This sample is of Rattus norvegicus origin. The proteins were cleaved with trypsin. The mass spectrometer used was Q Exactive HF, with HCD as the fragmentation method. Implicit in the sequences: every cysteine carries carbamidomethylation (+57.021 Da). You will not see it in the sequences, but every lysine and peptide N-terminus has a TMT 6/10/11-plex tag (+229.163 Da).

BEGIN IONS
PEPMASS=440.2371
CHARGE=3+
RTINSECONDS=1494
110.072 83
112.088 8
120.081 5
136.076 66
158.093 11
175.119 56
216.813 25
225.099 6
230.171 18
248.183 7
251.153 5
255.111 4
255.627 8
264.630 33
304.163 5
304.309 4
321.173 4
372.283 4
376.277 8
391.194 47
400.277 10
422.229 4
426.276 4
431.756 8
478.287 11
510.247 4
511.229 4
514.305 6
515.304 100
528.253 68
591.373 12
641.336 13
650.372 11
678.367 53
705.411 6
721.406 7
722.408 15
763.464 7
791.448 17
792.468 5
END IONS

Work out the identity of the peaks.
515.30 = b3; 110.07 = immonium H; 528.25 = y4; 136.08 = immonium Y; 175.12 = y1; 678.37 = b4; 391.19 = y3; 264.63 = y4²⁺; 230.17 = tag ion; 791.45 = b5; 641.34 = y5; 650.37 = a4; 158.09 = y1-NH3; 400.28 = b2; 112.09 = immonium R-NH3; 255.63 = y4-H2O²⁺; 225.10 = HS internal; 251.15 = LH internal; 304.16 = y2; 511.23 = y4-NH3; 510.25 = y4-H2O; 372.28 = a2; 321.17 = y5²⁺

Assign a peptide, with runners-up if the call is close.
GLDYLHSER (confidence 0.99)

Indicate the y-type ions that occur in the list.
y1, y2, y3, y4 and y5.

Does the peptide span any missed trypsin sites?
Missed sites: 0.

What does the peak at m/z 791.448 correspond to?
What appears at m/z 791.448 is b5, namely the first 5 residues (GLDYL), charge 1+.

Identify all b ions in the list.
b2, b3, b4 and b5.